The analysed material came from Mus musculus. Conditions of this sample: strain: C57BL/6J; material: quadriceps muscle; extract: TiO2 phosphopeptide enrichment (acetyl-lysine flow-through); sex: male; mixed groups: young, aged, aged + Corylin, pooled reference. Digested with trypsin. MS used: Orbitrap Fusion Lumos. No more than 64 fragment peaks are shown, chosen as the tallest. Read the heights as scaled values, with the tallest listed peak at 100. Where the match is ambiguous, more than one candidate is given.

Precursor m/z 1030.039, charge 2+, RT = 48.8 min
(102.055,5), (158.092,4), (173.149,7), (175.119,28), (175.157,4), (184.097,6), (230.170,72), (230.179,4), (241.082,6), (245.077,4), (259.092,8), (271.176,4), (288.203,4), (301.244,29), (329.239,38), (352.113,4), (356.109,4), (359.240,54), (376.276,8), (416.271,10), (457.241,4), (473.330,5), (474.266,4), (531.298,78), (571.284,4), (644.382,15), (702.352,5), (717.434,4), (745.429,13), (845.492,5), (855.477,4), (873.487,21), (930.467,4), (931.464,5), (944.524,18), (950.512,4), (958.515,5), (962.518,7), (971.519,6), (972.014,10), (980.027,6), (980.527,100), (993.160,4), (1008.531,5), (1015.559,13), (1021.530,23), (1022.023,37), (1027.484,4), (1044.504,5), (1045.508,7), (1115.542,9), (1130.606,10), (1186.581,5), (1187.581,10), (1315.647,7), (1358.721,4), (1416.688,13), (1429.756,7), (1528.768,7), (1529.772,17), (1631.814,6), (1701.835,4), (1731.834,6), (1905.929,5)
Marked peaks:
175.12,y1 +R
288.20,y2 +L
359.24,y3 +A
474.27,y4 +D
702.35,y6 +NN
930.47,y7 +K(succ)
1044.50,y8 +N
1115.54,y9 +A
1186.58,y10 +A
1528.77,y13 +LTQ
329.24,b1 +(tmt)-V
416.27,b2 +S
531.30,b3 +D
644.38,b4 +L
745.43,b5 +T
873.49,b6 +Q
944.52,b7 +A
1015.56,b8 +A
158.09,y1-NH3
271.18,y2-NH3
457.24,y4-NH3
571.28,y5-NH3
1027.48,y8-NH3
855.48,b6-H2O
301.24,a1
717.43,a5
845.49,a6
1021.53,precursor-NH3 2+
230.17,tag ion
1022.02,precursor-NH3 2+ isotope
Best candidate: (tmt)-VSDLTQAANK(succ)NNDALR
Probability correct: 90%
PTMs: a TMT 6/10/11-plex tag on the N-terminus and succinylation on K10; Formula: C82[13C]4H144N25[15N]O32; Share of listed intensity explained: 62%; Bonds covered: 14 of 15; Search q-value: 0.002; Source protein: Desmin (Des, P31001); Measured neutral mass: 2058.063 Da; Order taken from the database: none